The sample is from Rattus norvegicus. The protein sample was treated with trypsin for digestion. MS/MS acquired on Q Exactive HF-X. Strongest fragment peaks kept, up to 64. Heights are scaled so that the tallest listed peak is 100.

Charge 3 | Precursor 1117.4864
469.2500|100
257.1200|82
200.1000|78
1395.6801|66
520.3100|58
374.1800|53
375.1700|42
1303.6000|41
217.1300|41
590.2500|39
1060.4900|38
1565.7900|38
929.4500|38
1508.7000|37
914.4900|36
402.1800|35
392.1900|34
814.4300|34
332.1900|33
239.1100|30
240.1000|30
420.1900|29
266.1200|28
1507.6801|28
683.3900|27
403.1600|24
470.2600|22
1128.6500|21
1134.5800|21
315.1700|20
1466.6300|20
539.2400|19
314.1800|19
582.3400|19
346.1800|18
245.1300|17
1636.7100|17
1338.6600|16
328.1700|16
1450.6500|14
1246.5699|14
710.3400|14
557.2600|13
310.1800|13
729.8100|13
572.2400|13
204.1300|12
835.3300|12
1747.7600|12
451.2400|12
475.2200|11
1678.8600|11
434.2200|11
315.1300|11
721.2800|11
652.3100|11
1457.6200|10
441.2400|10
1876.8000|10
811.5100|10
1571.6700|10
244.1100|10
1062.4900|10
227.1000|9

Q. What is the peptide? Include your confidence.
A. QAGYPFTEDMNGFQQEGFGWMDMTIHQGK (confident)

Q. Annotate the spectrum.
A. 200.1000 is b2 | 239.1100 is b3-H2O | 240.1000 is b3-NH3 | 244.1100 is int(GW) | 245.1300 is int(PF) | 257.1200 is b3 | 314.1800 is y3-H2O | 315.1300 is int(QEG) | 315.1700 is y3-NH3 | 328.1700 is int(MTI-H2O) | 332.1900 is y3 | 346.1800 is int(MTI) | 392.1900 is a4 | 402.1800 is b4-H2O | 403.1600 is b4-NH3 | 420.1900 is b4 | 451.2400 is y4-H2O | 469.2500 is y4 | 475.2200 is int(PFTE) | 582.3400 is y5 | 652.3100 is y11²⁺ | 683.3900 is y6 | 721.2800 is int(PFTEDM) | 814.4300 is y7 | 929.4500 is y8 | 1060.4900 is y9 | 1246.5699 is y10 | 1303.6000 is y11 | 1450.6500 is y12 | 1457.6200 is y25-NH3²⁺ | 1507.6801 is y13 | 1636.7100 is y14 | 1747.7600 is y15-NH3

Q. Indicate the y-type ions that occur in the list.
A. y3, y4, y5, y6, y7, y8, y9, y10, y11, y12, y13 and y14.